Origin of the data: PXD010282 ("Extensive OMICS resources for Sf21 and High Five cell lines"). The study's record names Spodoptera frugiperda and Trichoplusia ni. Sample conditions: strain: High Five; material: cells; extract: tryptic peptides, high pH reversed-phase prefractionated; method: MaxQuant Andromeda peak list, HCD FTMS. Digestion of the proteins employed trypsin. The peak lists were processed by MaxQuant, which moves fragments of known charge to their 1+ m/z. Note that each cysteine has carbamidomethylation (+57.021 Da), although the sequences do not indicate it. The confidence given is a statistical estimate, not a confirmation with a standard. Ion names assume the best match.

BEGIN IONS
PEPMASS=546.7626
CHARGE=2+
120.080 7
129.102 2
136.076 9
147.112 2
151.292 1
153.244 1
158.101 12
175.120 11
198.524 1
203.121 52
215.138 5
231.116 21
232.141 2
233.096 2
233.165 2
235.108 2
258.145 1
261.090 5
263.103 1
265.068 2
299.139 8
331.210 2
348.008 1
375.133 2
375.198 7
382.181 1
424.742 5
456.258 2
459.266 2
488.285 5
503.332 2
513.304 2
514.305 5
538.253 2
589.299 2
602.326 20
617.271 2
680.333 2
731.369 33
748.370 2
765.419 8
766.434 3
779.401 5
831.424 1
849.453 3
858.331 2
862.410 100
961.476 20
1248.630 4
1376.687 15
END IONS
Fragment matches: 175.120 is y1, 203.121 is a2, 231.116 is b2, 233.096 is internal ME-CO, 261.090 is internal ME, 375.133 is internal MEN, 375.198 is y3, 488.285 is y4, 538.253 is parent-NH3^2+, 602.326 is y5, 731.369 is y6, 862.410 is y7, 961.476 is y8
Plausible peptides:
- MVMENIAER (99%)
Molecular formula: C44H77N13O15S2
Calculated monoisotopic mass: 1091.5104 Da
Explained intensity: 68%
Cleavages seen: 7 of 8
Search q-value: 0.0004
Residues the ladder does not order: A7-E8